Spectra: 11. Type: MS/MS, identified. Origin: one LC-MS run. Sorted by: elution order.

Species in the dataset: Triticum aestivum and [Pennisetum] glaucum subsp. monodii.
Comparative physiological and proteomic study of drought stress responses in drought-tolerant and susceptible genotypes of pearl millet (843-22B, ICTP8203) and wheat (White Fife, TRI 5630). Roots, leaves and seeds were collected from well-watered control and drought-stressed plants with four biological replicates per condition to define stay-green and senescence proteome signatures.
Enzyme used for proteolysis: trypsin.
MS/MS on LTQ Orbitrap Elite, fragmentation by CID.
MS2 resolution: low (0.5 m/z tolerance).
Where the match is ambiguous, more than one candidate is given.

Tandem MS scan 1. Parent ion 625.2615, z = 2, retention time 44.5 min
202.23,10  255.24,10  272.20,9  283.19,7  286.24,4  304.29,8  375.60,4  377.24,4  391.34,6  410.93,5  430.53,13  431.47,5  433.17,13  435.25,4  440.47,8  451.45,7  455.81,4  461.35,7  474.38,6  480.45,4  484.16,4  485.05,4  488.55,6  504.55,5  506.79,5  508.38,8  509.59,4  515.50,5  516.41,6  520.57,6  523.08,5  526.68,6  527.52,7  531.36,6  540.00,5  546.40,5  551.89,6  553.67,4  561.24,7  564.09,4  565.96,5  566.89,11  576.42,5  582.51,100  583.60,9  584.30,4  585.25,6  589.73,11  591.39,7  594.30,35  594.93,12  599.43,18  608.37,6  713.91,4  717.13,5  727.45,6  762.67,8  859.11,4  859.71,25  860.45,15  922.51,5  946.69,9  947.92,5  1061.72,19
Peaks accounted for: y3 +EER at 433.17; y4 +A at 504.55; y6 +EE at 762.67; y7 +P at 859.71; y7²⁺ at 430.53; y9 +DS at 1061.72; b4 at 391.34; b5 +P at 488.55; b6-H2O at 599.43; y8 or b9 at 946.69
Best candidate: TSDSPEEAEER (99%)
Modifications: none; Molecular formula: C48H76N14O25; Theoretical neutral mass: 1248.5106 Da; Precursor mass error: -1.7 ppm; Measured neutral mass: 1248.508 Da

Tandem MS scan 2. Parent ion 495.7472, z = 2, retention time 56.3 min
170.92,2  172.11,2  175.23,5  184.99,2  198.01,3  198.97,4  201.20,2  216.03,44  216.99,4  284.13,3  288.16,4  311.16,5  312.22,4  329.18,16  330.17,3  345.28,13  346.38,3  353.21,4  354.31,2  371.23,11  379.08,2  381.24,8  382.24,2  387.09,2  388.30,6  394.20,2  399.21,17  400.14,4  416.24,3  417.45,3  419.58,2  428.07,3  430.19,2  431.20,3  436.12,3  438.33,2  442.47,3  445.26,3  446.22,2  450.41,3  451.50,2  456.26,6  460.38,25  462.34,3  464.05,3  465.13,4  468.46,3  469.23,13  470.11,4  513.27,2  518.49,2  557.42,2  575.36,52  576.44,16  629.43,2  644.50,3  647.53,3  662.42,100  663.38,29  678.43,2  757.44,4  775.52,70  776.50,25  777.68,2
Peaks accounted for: y1 +R at 175.23; y3 +GL at 345.28; y4 +D at 460.38; y5 +D at 575.36; y6 +S at 662.42; y7 +L at 775.52; b2 +TN at 216.03; b3 +L at 329.18; b4 +S at 416.24; y5-H2O at 557.42; y7-H2O at 757.44; b3-H2O at 311.16; b4-NH3 at 399.21; b4-NH3 M+1 at 400.14; y5 M+1 at 576.44; y6 M+1 at 663.38; y7 M+1 at 776.50
Best candidate: TNLSDDGLR (99%)
Modifications: none; Molecular formula: C39H67N13O17; Theoretical neutral mass: 989.4778 Da; Precursor mass error: +2.1 ppm; Measured neutral mass: 989.480 Da

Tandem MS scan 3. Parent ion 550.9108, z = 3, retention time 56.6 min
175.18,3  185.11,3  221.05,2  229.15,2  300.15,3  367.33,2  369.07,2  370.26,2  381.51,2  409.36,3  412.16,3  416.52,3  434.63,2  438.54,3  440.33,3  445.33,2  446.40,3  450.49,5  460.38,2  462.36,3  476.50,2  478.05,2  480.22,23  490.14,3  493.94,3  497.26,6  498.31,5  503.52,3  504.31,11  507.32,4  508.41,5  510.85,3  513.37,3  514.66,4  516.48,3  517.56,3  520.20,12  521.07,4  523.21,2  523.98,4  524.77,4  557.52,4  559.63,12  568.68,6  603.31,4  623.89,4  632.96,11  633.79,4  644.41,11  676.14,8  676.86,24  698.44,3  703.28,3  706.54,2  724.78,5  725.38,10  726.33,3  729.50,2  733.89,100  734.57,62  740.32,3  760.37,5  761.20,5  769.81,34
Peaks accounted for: y1 +R at 175.18; y8²⁺ at 504.31; y10²⁺ +EQ at 632.96; y12²⁺ +DS at 733.89; y13²⁺ +A at 769.81; b2 +LA at 185.11; b3 +D at 300.15; b6 +SEQ at 644.41; y9-H2O²⁺ or y9-NH3²⁺ at 559.63
Best candidate: LADSEQMDQSHFSR (99%)
Modifications: none; Molecular formula: C67H103N21O26S; Theoretical neutral mass: 1649.7104 Da; Precursor mass error: +0.1 ppm; Measured neutral mass: 1649.711 Da

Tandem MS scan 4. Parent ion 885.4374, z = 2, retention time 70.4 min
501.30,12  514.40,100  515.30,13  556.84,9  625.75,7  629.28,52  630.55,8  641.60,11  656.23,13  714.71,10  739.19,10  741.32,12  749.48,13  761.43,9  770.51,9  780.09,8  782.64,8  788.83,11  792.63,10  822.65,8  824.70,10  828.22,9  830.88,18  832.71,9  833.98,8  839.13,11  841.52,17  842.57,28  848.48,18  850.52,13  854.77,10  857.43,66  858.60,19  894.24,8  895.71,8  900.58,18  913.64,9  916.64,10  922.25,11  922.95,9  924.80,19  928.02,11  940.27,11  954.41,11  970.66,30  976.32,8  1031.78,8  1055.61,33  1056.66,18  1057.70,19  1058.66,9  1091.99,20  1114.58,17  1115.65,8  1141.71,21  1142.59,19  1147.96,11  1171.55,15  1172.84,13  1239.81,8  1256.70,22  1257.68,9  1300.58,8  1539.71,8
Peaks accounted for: y5 at 514.40; y6 +D at 629.28; y8 +DI at 857.43; y9 +I at 970.66; y10 +S at 1057.70; y11 +G at 1114.58; y12 +G at 1171.55; b6 at 656.23; b9 +GSI at 913.64; b11 +DI at 1141.71; b12 +D at 1256.70; y15-H2O at 1539.71; b8-H2O at 782.64; b9-H2O at 895.71; b12-NH3 at 1239.81; y5 M+1 at 515.30; y8 M+1 at 858.60; y10 M+1 at 1058.66; y11 M+1 at 1115.65; b11 M+1 at 1142.59; b12 M+1 at 1257.68
Best candidate: IVEEQGGSIDIDPQGGR (99%)
Modifications: none; Molecular formula: C73H120N22O29; Theoretical neutral mass: 1768.8592 Da; Precursor mass error: +0.6 ppm; Measured neutral mass: 1768.860 Da

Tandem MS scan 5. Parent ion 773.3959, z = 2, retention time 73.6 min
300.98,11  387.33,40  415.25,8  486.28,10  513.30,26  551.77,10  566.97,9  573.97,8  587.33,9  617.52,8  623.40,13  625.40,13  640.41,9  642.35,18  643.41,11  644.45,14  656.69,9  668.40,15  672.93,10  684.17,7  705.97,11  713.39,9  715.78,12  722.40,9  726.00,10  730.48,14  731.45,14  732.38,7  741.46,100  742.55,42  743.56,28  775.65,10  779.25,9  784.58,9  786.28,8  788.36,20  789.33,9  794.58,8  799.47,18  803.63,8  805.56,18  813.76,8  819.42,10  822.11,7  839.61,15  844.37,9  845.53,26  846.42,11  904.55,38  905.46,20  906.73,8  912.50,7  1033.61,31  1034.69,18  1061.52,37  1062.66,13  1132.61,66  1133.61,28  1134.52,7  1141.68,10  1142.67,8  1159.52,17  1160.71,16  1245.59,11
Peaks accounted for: y3 +PDR at 387.33; y4 +V at 486.28; y5 +T at 587.33; y6 +G at 644.45; y7 +P at 741.46; y8 +Y at 904.55; y9 +E at 1033.61; y10 +V at 1132.61; y10²⁺ at 566.97; y11 +I at 1245.59; y11²⁺ at 623.40; y12²⁺ +V at 672.93; b5 at 513.30; b6 +E at 642.35; b7 +Y at 805.56; b6-NH3 at 625.40; b11-H2O at 1141.68; y7 M+1 at 742.55; y8 M+1 at 905.46; y9 M+1 at 1034.69; y10 M+1 at 1133.61
Best candidate: SNVIVEYPGTVPDR (99%)
Modifications: none; Molecular formula: C68H108N18O23; Theoretical neutral mass: 1544.7835 Da; Precursor mass error: -4.0 ppm; Protein match: Acetylornithine deacetylase (LOC123128045, A0A3B6NT08); Protein positions: 80-93; Measured neutral mass: 1544.777 Da

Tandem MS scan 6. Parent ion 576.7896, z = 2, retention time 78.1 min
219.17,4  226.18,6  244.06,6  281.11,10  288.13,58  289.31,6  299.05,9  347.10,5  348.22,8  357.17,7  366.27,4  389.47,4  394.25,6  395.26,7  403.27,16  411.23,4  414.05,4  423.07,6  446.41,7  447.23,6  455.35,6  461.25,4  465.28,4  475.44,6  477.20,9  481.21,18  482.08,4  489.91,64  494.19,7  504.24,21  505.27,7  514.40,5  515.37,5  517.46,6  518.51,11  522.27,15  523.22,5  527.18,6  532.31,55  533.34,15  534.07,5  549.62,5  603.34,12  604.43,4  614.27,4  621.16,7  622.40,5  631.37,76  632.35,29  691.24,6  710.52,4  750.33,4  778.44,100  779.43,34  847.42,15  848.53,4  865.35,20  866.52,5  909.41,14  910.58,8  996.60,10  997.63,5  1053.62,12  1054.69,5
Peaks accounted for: y2 +LR at 288.13; y3 +D at 403.27; y4 +E at 532.31; y5 +V at 631.37; y6 +F at 778.44; y7 +M at 909.41; y7²⁺ at 455.35; y8 +S at 996.60; y9 +G at 1053.62; b5 at 522.27; b7 +VE at 750.33; b8 +D at 865.35; y4-NH3 at 515.37; y5-NH3 at 614.27; y8-H2O²⁺ at 489.91; y9-H2O²⁺ at 518.51; b3-H2O at 226.18; b4-H2O at 357.17; b5-H2O at 504.24; b6-H2O at 603.34; b8-H2O at 847.42; b5-H2O M+1 at 505.27; b5 M+1 at 523.22; y4 M+1 at 533.34; b6-H2O M+1 at 604.43; y5 M+1 at 632.35; y6 M+1 at 779.43; b8-H2O M+1 at 848.53; b8 M+1 at 866.52; y7 M+1 at 910.58; y8 M+1 at 997.63; y9 M+1 at 1054.69
Best candidate: VGSMFVEDLR (99%)
Modifications: none; Molecular formula: C50H81N13O16S; Theoretical neutral mass: 1151.5645 Da; Precursor mass error: +0.1 ppm; Measured neutral mass: 1151.565 Da

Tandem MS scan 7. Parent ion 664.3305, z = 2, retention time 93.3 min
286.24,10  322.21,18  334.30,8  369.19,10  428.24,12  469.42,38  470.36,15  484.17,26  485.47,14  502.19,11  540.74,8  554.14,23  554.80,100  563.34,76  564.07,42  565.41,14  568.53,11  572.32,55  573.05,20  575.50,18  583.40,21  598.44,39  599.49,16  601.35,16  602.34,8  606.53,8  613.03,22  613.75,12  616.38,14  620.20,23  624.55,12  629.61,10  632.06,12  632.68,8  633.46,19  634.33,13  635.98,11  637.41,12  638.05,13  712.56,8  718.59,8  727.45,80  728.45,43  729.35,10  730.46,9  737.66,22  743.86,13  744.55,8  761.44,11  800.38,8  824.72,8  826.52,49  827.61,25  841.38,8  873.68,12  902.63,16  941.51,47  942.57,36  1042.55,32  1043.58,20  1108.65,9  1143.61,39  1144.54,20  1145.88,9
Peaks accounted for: y2 +FR at 322.21; y3 +F at 469.42; y4 +E at 598.44; y5 +E at 727.45; y6 +V at 826.52; y7 +D at 941.51; y8 +T at 1042.55; y9 +T at 1143.61; y9²⁺ at 572.32; b3 +ALT at 286.24; b6 +TDV at 601.35; b6-H2O at 583.40; y3 M+1 at 470.36; y4 M+1 at 599.49; b6 M+1 at 602.34; y5 M+1 at 728.45; y6 M+1 at 827.61; y7 M+1 at 942.57; y8 M+1 at 1043.58; y9 M+1 at 1144.54
Best candidate: ALTTDVEEFFR (99%)
Modifications: none; Molecular formula: C60H90N14O20; Theoretical neutral mass: 1326.6456 Da; Precursor mass error: +0.7 ppm; Measured neutral mass: 1326.646 Da

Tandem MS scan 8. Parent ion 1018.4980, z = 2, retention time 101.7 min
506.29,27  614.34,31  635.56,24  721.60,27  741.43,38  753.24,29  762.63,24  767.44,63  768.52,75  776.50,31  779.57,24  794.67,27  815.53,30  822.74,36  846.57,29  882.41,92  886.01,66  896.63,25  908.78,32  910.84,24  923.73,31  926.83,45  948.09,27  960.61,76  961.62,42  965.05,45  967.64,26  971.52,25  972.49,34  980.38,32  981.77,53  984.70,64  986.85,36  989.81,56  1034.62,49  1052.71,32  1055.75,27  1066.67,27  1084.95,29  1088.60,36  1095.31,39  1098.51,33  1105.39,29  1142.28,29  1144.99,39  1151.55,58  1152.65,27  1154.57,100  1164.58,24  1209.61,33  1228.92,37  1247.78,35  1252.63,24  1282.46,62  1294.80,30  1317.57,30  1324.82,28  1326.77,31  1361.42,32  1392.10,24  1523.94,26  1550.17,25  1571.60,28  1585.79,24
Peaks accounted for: y7 at 767.44; y8 +D at 882.41; y10 +AV at 1052.71; y11 +V at 1151.55; y15 at 1523.94; y15²⁺ at 762.63; b10 at 984.70; b11 +A at 1055.75; b12 +V at 1154.57; b14 +DG at 1326.77; b8-H2O at 768.52; b10-NH3 at 967.64; b13-NH3 at 1252.63; y11 M+1 at 1152.65
Best candidate: [+42.0106]-ATANLSSVVVAVDGSEESMK (90%)
Modifications: acetylation on the N-terminus; Molecular formula: C84H142N22O34S; Theoretical neutral mass: 2034.9780 Da; Precursor mass error: +1.7 ppm; Measured neutral mass: 2034.981 Da

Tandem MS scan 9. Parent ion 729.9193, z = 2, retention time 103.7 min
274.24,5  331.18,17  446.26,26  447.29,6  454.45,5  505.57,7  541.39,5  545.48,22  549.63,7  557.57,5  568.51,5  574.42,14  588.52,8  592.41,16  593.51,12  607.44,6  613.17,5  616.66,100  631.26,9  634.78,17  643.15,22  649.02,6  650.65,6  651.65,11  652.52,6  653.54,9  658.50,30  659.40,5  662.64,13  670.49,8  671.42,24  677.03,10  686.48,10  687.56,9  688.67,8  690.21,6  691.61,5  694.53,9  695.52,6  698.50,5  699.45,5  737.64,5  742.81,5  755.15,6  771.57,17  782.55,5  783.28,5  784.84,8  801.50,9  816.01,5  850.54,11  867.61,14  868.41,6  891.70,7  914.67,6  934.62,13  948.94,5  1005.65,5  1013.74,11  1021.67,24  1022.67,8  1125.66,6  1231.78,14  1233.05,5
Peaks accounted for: y2 +VR at 274.24; y3 +G at 331.18; y4 +D at 446.26; y5 +V at 545.48; y6 +L at 658.50; y7 +L at 771.57; y8 +Y at 934.62; y9 +S at 1021.67; y11 +PL at 1231.78; y11²⁺ at 616.66; b7 at 801.50; b8 +L at 914.67; b9 +V at 1013.74; b6-H2O at 670.49; b6-NH3 at 671.42; y4 M+1 at 447.29; y6 M+1 at 659.40; y9 M+1 at 1022.67
Best candidate: LNPLSYLLVDGVR (99%)
Modifications: none; Molecular formula: C67H111N17O19; Theoretical neutral mass: 1457.8242 Da; Precursor mass error: -0.1 ppm; Measured neutral mass: 1457.824 Da

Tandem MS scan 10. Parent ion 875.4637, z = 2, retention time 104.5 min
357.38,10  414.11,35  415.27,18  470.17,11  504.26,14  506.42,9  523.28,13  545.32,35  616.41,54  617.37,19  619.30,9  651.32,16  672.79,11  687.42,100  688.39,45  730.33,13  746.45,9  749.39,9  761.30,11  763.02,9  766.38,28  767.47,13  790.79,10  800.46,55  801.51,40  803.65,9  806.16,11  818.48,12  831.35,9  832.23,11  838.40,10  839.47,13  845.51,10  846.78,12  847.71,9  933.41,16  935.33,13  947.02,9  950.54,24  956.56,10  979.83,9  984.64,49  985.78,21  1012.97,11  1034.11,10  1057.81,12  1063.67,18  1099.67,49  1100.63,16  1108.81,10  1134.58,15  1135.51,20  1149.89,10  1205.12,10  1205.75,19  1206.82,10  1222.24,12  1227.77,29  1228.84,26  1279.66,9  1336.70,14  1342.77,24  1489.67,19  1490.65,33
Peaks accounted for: y3 +PIK at 357.38; y4 +G at 414.11; y5 +M at 545.32; y6 +A at 616.41; y7 +A at 687.42; y8 +I at 800.46; y10 +IA at 984.64; y11 +D at 1099.67; y12 +Q at 1227.77; y13 +D at 1342.77; y14 +F at 1489.67; b4 at 523.28; b5 +Q at 651.32; b6 +D at 766.38; b8 +IA at 950.54; b9 +I at 1063.67; b10 +A at 1134.58; b11 +A at 1205.75; b12 +M at 1336.70; b14 +GP at 1490.65; b6-NH3 at 749.39; b8-NH3 at 933.41; y6 M+1 at 617.37; y7 M+1 at 688.39; b6 M+1 at 767.47; y10 M+1 at 985.78; y11 M+1 at 1100.63; b11 M+1 at 1206.82; y12 M+1 at 1228.84
Best candidate: FIFDQDIAIAAMGPIK (99%)
Modifications: none; Molecular formula: C82H128N18O22S; Theoretical neutral mass: 1748.9171 Da; Precursor mass error: -2.4 ppm; Measured neutral mass: 1748.913 Da

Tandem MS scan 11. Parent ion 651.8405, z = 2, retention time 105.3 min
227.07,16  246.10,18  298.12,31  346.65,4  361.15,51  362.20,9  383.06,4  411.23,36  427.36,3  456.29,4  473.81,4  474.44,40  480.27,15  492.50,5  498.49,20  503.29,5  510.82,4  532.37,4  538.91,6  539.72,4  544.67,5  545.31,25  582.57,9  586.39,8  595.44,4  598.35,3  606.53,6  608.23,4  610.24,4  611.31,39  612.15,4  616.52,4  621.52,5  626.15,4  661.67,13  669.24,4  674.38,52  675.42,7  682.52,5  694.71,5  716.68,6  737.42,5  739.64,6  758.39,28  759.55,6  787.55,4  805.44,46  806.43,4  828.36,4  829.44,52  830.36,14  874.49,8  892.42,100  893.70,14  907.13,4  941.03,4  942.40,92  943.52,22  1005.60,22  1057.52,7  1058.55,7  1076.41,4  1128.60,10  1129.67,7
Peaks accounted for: y2 +AR at 246.10; y3 +D at 361.15; y4 +I at 474.44; y5 +A at 545.31; y6 +E at 674.38; y7 +M at 805.44; y8 +S at 892.42; y9 +I at 1005.60; y9²⁺ at 503.29; y10²⁺ +A at 538.91; y11²⁺ +L at 595.44; b2 +[+42.0106]-AL at 227.07; b3 +A at 298.12; b4 +I at 411.23; b5 +S at 498.49; b7 +ME at 758.39; b8 +A at 829.44; b9 +I at 942.40; b10 +D at 1057.52; b11 +A at 1128.60; y4-H2O at 456.29; y8-H2O at 874.49; b5-H2O at 480.27; b6-H2O at 611.31; y3 M+1 at 362.20; b6-H2O M+1 at 612.15; y6 M+1 at 675.42; b7 M+1 at 759.55; y7 M+1 at 806.43; b8 M+1 at 830.36; b9 M+1 at 943.52; b11 M+1 at 1129.67
Best candidate: [+42.0106]-ALAISMEAIDAR (99%)
Modifications: acetylation on the N-terminus; Molecular formula: C55H95N15O19S; Theoretical neutral mass: 1301.6649 Da; Precursor mass error: +1.2 ppm; Measured neutral mass: 1301.666 Da